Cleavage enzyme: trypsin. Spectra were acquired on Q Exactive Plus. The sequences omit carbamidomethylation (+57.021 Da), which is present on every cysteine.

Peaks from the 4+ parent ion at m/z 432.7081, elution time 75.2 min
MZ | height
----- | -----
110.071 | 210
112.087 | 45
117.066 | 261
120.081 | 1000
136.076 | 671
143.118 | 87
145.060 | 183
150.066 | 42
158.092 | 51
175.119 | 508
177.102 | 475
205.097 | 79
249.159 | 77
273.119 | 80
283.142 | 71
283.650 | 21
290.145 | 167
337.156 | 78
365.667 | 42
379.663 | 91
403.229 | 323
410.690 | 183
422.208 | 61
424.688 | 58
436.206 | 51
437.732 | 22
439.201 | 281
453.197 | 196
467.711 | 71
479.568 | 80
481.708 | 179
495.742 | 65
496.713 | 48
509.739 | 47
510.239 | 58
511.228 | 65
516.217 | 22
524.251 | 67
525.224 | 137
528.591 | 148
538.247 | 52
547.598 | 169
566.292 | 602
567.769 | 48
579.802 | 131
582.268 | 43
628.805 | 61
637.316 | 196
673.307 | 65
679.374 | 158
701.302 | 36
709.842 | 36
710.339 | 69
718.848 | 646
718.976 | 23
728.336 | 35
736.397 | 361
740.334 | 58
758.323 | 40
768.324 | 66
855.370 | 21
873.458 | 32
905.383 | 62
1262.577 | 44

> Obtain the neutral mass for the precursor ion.
M = (m/z − 1.00728) × 4 = 1726.803 Da.

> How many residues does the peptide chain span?
Number of residues: 14.

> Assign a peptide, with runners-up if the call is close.
SGFYDREHGLYLDR (0.99)

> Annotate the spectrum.
110.071 = immonium H; 112.087 = immonium R-NH3; 117.066 = a2; 120.081 = immonium F; 136.076 = immonium Y; 145.060 = b2; 158.092 = y1-NH3; 175.119 = y1; 177.102 = int. GF-CO; 205.097 = int. GF; 273.119 = y2-NH3; 283.650 = y4²⁺; 290.145 = y2; 403.229 = y3; 479.568 = y11³⁺; 496.713 = b8²⁺; 516.217 = b9-H2O²⁺; 525.224 = b9²⁺; 528.591 = y12³⁺; 547.598 = y13³⁺; 566.292 = y4; 579.802 = y9²⁺; 582.268 = int. FYDR; 628.805 = y10-NH3²⁺; 637.316 = y10²⁺; 679.374 = y5; 709.842 = y11-H2O²⁺; 710.339 = y11-NH3²⁺; 718.848 = y11²⁺; 736.397 = y6; 873.458 = y7

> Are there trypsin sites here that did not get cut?
1 altogether: after R6.

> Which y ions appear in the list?
y1, y2, y3, y4, y5, y6, y7, y9, y10, y11, y12 and y13.

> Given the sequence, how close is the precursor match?
The theoretical value, m/z 432.7089, yields a relative error of -1.8 ppm.